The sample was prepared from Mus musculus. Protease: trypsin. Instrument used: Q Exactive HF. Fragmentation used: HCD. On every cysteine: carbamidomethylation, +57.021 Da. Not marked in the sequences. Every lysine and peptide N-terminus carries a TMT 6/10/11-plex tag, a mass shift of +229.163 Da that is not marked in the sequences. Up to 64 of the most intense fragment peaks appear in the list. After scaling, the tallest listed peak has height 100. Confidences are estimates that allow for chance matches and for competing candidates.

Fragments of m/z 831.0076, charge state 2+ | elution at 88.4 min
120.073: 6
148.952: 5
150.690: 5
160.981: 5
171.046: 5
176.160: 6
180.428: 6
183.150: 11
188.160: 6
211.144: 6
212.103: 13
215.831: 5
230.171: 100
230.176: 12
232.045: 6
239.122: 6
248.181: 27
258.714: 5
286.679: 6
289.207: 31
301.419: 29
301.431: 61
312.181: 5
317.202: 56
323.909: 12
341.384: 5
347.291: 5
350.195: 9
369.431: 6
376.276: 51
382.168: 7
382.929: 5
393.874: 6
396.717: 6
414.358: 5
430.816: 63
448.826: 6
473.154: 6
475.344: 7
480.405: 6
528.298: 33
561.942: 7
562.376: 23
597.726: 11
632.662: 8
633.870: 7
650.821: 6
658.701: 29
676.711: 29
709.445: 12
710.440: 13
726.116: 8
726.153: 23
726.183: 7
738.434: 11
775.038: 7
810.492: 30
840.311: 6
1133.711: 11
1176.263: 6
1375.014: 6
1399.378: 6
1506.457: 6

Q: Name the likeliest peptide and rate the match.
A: SPNPLLTFSVK, probability 0.99

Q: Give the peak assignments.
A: 230.17 tag ion | 289.21 a1 | 317.20 b1 | 376.28 y1 | 475.34 y2 | 528.30 b3 | 562.38 y3 | 709.45 y4 | 710.44 a5 | 738.43 b5 | 810.49 y5 | 1133.71 y8

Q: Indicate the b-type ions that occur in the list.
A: b1, b3 and b5.

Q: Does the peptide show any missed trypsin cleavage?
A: None present.

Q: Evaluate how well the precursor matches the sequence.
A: Theoretical m/z = 831.0055, thus error = +2.5 ppm.

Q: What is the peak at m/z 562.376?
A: Assignment for m/z 562.376: y3, i.e. the last 3 residues (SVK), charge 1+.